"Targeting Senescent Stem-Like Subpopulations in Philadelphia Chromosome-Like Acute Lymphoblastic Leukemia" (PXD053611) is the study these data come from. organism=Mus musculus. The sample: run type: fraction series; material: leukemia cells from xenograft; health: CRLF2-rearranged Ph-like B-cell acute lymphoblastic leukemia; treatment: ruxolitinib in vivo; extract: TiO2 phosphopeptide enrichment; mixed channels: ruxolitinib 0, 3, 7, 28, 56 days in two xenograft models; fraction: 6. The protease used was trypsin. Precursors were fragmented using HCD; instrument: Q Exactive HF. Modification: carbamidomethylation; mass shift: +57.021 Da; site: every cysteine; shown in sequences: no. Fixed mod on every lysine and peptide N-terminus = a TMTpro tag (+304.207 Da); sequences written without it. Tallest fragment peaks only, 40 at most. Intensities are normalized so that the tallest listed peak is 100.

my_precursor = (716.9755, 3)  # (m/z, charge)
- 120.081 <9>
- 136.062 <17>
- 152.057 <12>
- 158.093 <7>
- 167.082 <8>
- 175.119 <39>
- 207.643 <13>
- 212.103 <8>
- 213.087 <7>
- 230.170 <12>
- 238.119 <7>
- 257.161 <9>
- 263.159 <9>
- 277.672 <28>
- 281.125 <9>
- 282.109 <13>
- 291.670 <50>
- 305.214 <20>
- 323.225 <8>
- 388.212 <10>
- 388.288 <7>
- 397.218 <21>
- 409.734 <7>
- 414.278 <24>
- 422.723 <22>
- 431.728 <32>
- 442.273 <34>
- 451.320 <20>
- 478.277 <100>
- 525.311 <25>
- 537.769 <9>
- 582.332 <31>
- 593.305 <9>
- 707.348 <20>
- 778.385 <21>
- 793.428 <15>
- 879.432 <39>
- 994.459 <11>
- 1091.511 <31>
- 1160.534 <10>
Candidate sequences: {"HT[Phospho]GPNS[Phospho]PDTANDGFVR": "near certain, 99%"}
Modified residues: phosphorylation on T2 and phosphorylation on S6 | Theoretical neutral mass: 2147.8999 Da | Precursor error: +2.2 ppm | Explained intensity: 70% | Bond coverage: 9 of 15 | Observed mass: 2147.905 Da
Peak assignments:
- 175.119: y1
- 478.277: y4
- 593.305: y5
- 707.348: y6
- 778.385: y7
- 879.432: y8
- 994.459: y9
- 1091.511: y10
- 442.273: b1
- 158.093: y1-NH3
- 257.161: y2-NH3
- 1160.534: y11-H3PO4
- 525.311: b2-H3PO4
- 263.159: b2-H3PO4^2
- 582.332: b3-H3PO4
- 291.670: b3-H3PO4^2
- 793.428: b5-H3PO4
- 397.218: b5-H3PO4^2
- 414.278: a1
- 212.103: internal PN
- 213.087: internal PD
- 120.081: Imm-F
- 305.214: tag ion